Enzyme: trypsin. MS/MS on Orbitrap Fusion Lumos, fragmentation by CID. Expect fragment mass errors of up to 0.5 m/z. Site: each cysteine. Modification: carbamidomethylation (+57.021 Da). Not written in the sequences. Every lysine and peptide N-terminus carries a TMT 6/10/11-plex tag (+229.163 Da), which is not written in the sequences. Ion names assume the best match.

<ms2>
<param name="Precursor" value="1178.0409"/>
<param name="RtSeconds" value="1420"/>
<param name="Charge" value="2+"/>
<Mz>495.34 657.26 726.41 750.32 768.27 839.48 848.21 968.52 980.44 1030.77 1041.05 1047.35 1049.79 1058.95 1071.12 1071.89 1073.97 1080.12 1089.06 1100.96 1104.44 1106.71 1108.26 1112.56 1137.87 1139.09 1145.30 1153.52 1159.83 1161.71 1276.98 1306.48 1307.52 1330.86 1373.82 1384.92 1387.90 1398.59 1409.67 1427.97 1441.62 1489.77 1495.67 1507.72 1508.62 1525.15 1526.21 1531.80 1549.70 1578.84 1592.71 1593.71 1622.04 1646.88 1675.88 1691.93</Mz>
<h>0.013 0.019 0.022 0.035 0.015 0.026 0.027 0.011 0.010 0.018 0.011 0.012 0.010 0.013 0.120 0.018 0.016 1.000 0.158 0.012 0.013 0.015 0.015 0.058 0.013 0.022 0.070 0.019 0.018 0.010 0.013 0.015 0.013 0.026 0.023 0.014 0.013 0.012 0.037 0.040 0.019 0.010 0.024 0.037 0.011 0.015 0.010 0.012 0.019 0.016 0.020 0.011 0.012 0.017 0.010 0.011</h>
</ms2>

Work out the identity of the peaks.
726.41,y4
839.48,y5 +L
1507.72,y10
848.21,b5
1409.67,y10-H3PO4
750.32,b5-H3PO4
1508.62,y10 13C

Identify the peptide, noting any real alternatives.
HQAS[Phospho]DS[Phospho]ENEELPKPR, 99%

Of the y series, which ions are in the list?
y4, y5 and y10.

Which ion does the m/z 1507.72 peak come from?
The peak at m/z 1507.72 is assigned to y10, which represents the last 10 residues (SENEELPKPR), charge 1+.